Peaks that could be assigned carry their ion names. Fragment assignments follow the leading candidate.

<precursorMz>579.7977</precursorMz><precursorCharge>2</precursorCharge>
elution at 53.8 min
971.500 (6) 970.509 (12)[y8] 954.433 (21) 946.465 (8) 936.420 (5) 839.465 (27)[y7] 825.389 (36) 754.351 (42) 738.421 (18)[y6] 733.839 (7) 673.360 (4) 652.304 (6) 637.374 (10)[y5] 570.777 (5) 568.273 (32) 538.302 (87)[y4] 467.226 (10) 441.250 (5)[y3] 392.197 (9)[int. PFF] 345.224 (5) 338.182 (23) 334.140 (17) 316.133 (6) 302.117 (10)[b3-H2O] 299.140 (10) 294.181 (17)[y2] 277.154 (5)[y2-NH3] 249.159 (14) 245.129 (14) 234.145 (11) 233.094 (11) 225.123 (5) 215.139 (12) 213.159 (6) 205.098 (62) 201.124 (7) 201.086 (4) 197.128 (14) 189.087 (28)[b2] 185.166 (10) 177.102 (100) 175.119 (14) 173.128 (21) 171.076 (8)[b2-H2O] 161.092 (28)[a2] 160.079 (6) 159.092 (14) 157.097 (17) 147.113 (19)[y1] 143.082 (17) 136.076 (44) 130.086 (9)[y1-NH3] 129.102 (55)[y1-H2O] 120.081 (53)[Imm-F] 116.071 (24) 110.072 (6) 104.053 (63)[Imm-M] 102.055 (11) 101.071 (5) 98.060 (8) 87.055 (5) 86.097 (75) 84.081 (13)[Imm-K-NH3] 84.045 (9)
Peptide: STMTTVPFFK [confident, 99%]
Modified residues: none; Elemental formula: C54H83N11O15S; Monoisotopic mass: 1157.5791 Da; Error: +1.5 ppm; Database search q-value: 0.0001; Residues the ladder does not order: S1-T2
Likely also present: GFEAWTEYR, charge 2, m/z 579.77; its peaks: y1 175.119, b2 205.098, b3 334.140, y2 338.182, y3 467.226, y4 568.273, y5 754.351, y6 825.389, y7 954.433

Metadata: The sample material stems from Maribacter sp. MAR_2009_72. Experimental condition: strain: MAR_2009_72 (DSM 29384); material: cells; medium: HaHa_100V with 0.3 g/L casamino acids; treatment: galactose; dose: 2 g/L; time: harvest at OD600 0.25. Proteins were cut into peptides with trypsin. The instrument was Q Exactive HF, and the fragmentation method was HCD.